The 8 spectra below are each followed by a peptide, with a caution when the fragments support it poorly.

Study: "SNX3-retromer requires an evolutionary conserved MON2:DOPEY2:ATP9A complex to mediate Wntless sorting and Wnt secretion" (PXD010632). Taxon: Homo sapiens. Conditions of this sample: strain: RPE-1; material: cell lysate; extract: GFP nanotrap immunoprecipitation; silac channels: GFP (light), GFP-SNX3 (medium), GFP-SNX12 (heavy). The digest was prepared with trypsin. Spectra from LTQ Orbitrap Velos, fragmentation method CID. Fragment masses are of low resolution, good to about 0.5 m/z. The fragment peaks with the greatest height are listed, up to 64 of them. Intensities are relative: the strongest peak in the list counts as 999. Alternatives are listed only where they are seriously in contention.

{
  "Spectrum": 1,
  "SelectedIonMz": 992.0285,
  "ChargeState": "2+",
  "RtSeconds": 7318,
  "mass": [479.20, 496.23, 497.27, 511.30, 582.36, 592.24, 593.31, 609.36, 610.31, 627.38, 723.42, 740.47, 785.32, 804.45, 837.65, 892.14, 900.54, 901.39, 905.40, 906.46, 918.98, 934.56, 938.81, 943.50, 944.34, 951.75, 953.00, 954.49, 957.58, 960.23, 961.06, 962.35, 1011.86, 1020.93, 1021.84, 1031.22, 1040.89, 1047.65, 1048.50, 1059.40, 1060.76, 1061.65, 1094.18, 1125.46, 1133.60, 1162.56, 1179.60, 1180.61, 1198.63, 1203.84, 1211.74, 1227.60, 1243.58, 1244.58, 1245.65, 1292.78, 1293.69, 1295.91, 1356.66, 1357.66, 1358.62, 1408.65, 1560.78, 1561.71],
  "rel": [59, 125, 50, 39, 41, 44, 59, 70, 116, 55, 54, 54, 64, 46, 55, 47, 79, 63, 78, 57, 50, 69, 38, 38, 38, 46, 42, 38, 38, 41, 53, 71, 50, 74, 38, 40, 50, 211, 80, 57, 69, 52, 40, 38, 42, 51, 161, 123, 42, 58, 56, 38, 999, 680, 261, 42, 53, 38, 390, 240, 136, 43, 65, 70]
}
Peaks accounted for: y6+ at 785.32, y7+ at 900.54, y8+ at 1047.65, y10+ at 1243.58, y11+ at 1356.66, b6+ at 627.38, b7+ at 740.47, b11+ at 1198.63, b5-NH3+ at 511.30, b6-H2O+ at 609.36, b6-NH3+ at 610.31, b7-NH3+ at 723.42, b13-NH3+ at 1408.65, y8+ isotope at 1048.50, y10+ isotope at 1244.58, y11+ isotope at 1357.66
Top candidate: ISVNNVLPVFDNLM[Oxidation]QQK[Label:13C(6)15N(2)] (0.90)
Modifications: oxidation on M14 and a heavy SILAC label on K17 | Error: +1.9 ppm | Share of listed intensity explained: 52% | Bonds covered: 5 of 16 | Species: Homo sapiens

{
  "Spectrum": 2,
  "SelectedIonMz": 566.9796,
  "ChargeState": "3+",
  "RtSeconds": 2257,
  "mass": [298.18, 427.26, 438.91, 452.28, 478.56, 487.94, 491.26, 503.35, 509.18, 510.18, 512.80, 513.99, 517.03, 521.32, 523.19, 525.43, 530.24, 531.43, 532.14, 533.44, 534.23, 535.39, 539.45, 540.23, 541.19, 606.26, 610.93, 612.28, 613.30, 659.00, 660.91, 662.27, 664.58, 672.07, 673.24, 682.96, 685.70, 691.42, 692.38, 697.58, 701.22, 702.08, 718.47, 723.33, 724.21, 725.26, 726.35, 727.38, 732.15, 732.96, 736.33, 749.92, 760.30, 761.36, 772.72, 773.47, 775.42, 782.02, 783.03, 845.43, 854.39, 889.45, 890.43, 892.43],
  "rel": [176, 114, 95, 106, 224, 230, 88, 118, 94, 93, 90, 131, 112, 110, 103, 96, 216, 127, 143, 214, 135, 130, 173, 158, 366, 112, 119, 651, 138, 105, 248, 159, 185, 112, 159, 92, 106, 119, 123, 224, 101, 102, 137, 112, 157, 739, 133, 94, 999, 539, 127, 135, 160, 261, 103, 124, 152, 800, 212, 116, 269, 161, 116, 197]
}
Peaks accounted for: y2+ at 298.18, y3+ at 427.26, y4+ at 541.19, y5+ at 612.28, y6+ at 725.26, y7+ at 854.39, y12++ at 732.15, y13++ at 782.02, b7+ at 845.43, b8++ at 487.94, y4-H2O+ at 523.19, y5+ isotope at 613.30, y6+ isotope at 726.35
Top candidate: K[Label:13C(6)15N(2)]VTEENK[Label:13C(6)15N(2)]ELANELR[Label:13C(6)15N(4)] (0.99)
Modifications: a heavy SILAC label on K1, a heavy SILAC label on K7 and a heavy SILAC label on R14 | Error: +0.7 ppm | Share of listed intensity explained: 39% | Bonds covered: 8 of 13 | Species: Homo sapiens

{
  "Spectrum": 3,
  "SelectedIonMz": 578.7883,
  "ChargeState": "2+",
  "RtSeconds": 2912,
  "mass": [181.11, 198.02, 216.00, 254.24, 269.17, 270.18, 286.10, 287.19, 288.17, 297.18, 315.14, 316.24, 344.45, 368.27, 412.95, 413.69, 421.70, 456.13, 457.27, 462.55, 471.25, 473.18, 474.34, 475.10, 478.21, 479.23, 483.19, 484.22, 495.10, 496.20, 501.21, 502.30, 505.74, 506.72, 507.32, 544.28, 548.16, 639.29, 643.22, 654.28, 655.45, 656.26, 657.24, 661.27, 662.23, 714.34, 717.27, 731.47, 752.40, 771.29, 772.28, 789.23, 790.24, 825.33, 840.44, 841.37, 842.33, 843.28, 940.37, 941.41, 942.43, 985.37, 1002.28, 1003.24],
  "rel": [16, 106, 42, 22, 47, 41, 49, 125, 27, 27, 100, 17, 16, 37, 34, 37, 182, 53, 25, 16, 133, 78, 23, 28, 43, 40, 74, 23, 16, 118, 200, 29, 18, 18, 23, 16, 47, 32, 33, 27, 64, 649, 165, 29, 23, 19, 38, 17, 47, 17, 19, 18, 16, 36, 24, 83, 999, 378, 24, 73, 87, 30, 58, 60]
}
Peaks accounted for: y2+ at 254.24, y3+ at 368.27, y4+ at 496.20, y5+ at 656.26, y6+ at 842.33, y6++ at 421.70, y7+ at 941.41, y7++ at 471.25, b3+ at 216.00, b4+ at 315.14, b5+ at 501.21, b6+ at 661.27, b7+ at 789.23, b9+ at 1002.28, y4-H2O+ at 478.21, y5-NH3+ at 639.29, y6-NH3+ at 825.33, b3-H2O+ at 198.02, b4-H2O+ at 297.18, b5-H2O+ at 483.19, b6-H2O+ at 643.22, b7-H2O+ at 771.29, b7-NH3+ at 772.28, b9-NH3+ at 985.37, a4+ at 287.19, a5+ at 473.18, b5-H2O+ isotope at 484.22, b5+ isotope at 502.30, y5+ isotope at 657.24, y6+ isotope at 843.28
Top candidate: GSAVWC[Carbamidomethyl]QNVK[Label:13C(6)15N(2)] (0.99)
Modifications: carbamidomethylation on C6 and a heavy SILAC label on K10 | Error: +3.0 ppm | Share of listed intensity explained: 77% | Bonds covered: 7 of 9 | Species: Homo sapiens

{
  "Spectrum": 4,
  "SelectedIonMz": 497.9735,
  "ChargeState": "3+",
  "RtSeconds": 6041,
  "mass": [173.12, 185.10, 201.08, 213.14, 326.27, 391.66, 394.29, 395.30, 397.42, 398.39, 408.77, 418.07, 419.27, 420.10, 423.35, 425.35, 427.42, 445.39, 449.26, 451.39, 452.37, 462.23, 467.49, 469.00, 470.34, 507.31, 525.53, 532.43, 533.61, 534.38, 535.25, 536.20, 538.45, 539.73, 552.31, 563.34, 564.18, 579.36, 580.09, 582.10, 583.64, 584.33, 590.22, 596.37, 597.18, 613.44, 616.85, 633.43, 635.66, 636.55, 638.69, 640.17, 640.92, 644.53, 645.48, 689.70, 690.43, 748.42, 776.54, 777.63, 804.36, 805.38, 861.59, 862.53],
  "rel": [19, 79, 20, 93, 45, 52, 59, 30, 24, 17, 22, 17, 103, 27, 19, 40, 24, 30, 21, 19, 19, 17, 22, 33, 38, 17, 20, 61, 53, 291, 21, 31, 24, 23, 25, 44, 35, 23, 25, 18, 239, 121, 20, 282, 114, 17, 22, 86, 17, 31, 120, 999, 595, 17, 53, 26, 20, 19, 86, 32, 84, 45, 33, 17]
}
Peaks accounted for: y3+ at 419.27, y4+ at 532.43, y7++ at 449.26, y9++ at 534.38, y10++ at 583.64, y11++ at 640.17, b2+ at 213.14, b3+ at 326.27, b4+ at 425.35, b5+ at 538.45, y3+ isotope at 420.10
Top candidate: LVLVLGDLHIPHR[Label:13C(6)15N(4)] (0.99)
Modifications: a heavy SILAC label on R13 | Error: +1.7 ppm | Share of listed intensity explained: 41% | Bonds covered: 7 of 12 | Species: Homo sapiens

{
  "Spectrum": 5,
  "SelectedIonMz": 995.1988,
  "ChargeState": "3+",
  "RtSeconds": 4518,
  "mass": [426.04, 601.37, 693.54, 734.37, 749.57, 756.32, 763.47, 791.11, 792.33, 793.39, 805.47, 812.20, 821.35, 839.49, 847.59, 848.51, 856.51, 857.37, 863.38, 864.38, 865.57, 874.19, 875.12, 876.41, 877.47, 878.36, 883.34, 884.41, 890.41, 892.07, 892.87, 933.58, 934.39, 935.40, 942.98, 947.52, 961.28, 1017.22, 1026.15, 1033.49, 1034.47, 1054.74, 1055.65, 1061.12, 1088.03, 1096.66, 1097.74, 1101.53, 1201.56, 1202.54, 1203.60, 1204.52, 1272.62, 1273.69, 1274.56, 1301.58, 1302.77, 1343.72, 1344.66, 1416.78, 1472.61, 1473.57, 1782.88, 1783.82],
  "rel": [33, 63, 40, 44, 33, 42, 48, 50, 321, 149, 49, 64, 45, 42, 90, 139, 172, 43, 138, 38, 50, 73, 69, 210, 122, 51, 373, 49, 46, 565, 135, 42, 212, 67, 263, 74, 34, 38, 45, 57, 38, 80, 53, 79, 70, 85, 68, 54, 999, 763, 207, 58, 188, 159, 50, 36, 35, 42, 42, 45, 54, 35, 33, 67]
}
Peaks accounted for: y8+ at 792.33, y9+ at 863.38, y10+ at 934.39, y11+ at 1033.49, y13+ at 1201.56, y13++ at 601.37, y14+ at 1272.62, y15+ at 1343.72, y17++ at 756.32, y23++ at 1054.74, b7+ at 734.37, b8+ at 805.47, b9+ at 876.41, b11+ at 1101.53, b13+ at 1301.58, b15+ at 1472.61, b18++ at 856.51, b19+ at 1782.88, b19++ at 892.07, b23++ at 1061.12, b24++ at 1096.66, b18-H2O++ at 847.59, a9+ at 848.51, b19-H2O++ or b19-NH3++ at 883.34, y8+ isotope at 793.39, y9+ isotope at 864.38, b9+ isotope at 877.47, y10+ isotope at 935.40, y11+ isotope at 1034.47, y13+ isotope at 1202.54, y14+ isotope at 1273.69, b13+ isotope at 1302.77, y15+ isotope at 1344.66, b15+ isotope at 1473.57
Top candidate: ALQR[Label:13C(6)15N(4)]PSAAAPQAENGPAAAPAVAAPAATEAPK[Label:13C(6)15N(2)] (0.90)
Modifications: a heavy SILAC label on R4 and a heavy SILAC label on K32 | Error: +3.5 ppm | Share of listed intensity explained: 74% | Bonds covered: 13 of 31 | Species: Homo sapiens

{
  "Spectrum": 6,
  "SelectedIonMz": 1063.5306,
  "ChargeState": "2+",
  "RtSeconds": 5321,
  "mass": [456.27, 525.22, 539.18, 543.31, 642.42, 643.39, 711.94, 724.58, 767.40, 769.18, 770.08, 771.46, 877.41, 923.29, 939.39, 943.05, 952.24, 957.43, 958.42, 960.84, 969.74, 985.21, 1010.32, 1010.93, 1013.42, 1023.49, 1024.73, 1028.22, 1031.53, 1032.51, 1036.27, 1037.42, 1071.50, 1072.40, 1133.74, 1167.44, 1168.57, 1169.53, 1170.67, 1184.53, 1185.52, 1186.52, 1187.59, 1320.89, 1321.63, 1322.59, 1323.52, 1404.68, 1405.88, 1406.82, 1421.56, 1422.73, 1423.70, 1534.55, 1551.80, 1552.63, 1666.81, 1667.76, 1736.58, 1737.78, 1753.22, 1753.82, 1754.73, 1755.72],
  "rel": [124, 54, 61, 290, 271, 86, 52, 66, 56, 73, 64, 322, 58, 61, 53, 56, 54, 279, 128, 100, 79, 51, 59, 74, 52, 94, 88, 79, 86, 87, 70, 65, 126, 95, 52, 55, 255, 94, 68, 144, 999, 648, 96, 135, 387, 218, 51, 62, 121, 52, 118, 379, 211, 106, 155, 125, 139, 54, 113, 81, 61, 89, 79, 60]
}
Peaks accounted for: y4+ at 456.27, y5+ at 543.31, y6+ at 642.42, y7+ at 771.46, y8+ at 957.43, y9+ at 1071.50, y10+ at 1185.52, y11+ at 1321.63, y12+ at 1422.73, y12++ at 711.94, y13+ at 1551.80, y14+ at 1666.81, y15+ at 1753.82, y15++ at 877.41, y17++ at 969.74, y5-H2O+ at 525.22, y8-H2O+ at 939.39, y10-NH3+ at 1168.57, y12-H2O+ at 1404.68, y13-H2O++ at 767.40, y6+ isotope at 643.39, y8+ isotope at 958.42, y9+ isotope at 1072.40, y10+ isotope at 1186.52, y11+ isotope at 1322.59, y12+ isotope at 1423.70, y13+ isotope at 1552.63, y14+ isotope at 1667.76, y15+ isotope at 1754.73
Top candidate: TSALSDETK[Label:13C(6)15N(2)]NNWEVSALSR[Label:13C(6)15N(4)] (0.99)
Modifications: a heavy SILAC label on K9 and a heavy SILAC label on R19 | Error: +2.8 ppm | Share of listed intensity explained: 68% | Bonds covered: 13 of 18 | Species: Homo sapiens

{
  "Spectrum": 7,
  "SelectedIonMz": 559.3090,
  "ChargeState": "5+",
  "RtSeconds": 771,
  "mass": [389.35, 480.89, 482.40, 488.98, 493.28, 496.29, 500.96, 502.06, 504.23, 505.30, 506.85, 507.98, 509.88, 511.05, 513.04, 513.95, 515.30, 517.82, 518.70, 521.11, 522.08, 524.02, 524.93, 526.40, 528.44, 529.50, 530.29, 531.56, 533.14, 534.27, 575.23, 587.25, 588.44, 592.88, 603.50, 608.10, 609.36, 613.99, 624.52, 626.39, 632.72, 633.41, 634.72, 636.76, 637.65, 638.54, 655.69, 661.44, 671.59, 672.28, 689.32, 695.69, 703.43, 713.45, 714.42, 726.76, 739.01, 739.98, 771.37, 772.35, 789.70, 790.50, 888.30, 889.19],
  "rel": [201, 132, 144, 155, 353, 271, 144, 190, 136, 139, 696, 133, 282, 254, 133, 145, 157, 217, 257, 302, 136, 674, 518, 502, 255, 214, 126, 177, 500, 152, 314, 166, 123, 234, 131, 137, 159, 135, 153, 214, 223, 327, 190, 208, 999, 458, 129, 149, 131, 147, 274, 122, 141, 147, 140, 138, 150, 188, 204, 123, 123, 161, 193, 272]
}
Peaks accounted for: y3+ at 389.35, y5+ at 575.23, y6+ at 689.32, y13+++ at 493.28, y16++ at 889.19, b14++ at 771.37
Top candidate: LK[Label:2H(4)]HSQAQSK[Label:2H(4)]PTTPEK[Label:2H(4)]TDLTNGEHAR[Label:13C(6)] (0.80)

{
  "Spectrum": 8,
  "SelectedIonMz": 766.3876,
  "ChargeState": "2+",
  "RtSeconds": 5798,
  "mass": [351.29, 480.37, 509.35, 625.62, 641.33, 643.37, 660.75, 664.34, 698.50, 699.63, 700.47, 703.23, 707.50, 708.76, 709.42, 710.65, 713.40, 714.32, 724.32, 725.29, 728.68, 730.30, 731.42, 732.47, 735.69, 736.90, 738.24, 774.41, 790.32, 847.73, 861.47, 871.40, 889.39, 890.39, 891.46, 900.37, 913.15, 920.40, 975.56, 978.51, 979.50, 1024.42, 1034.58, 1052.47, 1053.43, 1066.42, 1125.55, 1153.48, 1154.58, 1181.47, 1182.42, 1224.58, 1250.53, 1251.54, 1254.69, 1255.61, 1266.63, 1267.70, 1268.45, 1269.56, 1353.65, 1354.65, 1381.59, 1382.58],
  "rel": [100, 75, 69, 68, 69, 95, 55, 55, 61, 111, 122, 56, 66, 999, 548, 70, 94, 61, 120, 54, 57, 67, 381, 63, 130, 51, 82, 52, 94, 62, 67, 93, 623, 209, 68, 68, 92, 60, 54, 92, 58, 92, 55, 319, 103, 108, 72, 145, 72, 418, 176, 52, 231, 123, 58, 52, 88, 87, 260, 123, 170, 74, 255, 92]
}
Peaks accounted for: y3+ at 351.29, y4+ at 480.37, y5+ at 643.37, y6+ at 790.32, y8+ at 978.51, y9+ at 1125.55, y10+ at 1254.69, y11++ at 708.76, b5+ at 641.33, b7+ at 889.39, b8+ at 1052.47, b9+ at 1181.47, b10+ at 1268.45, b11+ at 1381.59, b6-H2O+ at 724.32, b7-H2O+ at 871.40, b8-H2O+ at 1034.58, b10-H2O+ at 1250.53, a7+ at 861.47, a8+ at 1024.42, a9+ at 1153.48, a11+ at 1353.65, b7+ isotope at 890.39, y8+ isotope at 979.50, b8+ isotope at 1053.43, b9+ isotope at 1182.42, y10+ isotope at 1255.61, b10+ isotope at 1269.56, b11+ isotope at 1382.58
Top candidate: DR[Label:13C(6)]EFSTFYESLK[Label:2H(4)] (0.99)
Modifications: a heavy SILAC label on R2 and a SILAC label on K12 | Error: +0.4 ppm | Share of listed intensity explained: 61% | Bonds covered: 11 of 11 | Species: Homo sapiens